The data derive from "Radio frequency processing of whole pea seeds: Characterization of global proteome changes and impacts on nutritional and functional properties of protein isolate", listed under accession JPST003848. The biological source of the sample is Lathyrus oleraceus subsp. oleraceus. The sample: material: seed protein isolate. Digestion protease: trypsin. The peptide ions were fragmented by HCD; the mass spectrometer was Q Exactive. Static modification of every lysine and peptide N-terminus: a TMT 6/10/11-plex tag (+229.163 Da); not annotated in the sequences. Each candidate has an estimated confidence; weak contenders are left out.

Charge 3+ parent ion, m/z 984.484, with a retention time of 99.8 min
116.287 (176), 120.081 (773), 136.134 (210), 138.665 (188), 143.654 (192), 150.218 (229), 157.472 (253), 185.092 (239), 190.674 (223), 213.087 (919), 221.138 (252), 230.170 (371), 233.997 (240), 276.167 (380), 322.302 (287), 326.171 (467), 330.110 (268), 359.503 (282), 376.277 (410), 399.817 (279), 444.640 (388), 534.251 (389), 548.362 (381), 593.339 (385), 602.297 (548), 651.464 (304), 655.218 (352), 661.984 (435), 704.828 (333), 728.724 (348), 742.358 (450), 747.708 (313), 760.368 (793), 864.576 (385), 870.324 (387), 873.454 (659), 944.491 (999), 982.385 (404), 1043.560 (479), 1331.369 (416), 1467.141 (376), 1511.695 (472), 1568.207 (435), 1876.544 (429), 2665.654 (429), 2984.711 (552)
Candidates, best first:
- ENEASLAVLPDLFVELDSMDEETR: fairly high, 90%
Mods: only the fixed ones
Formula: C124[13C]4H204N29[15N]O47S
Monoisotopic mass: 2950.4320 Da
Bond coverage: 8 of 23
From protein: Pantothenate kinase 2 (KIW84_053366, A0A9D4WQ95)
Location: 643-666
Species: Pisum sativum
Precursor neutral mass: 2950.430 Da
Residues whose order the peaks leave open: E1-E3, A4-S5, L9-L16, D17-D20, T23-R24
Ion assignments: 120.081 immonium F, 230.170 tag ion, 276.167 y2, 326.171 internal LPD, 534.251 y4, 602.297 b3, 742.358 b5-18, 760.368 b5, 873.454 b6, 944.491 b7, 982.385 y8, 1043.560 b8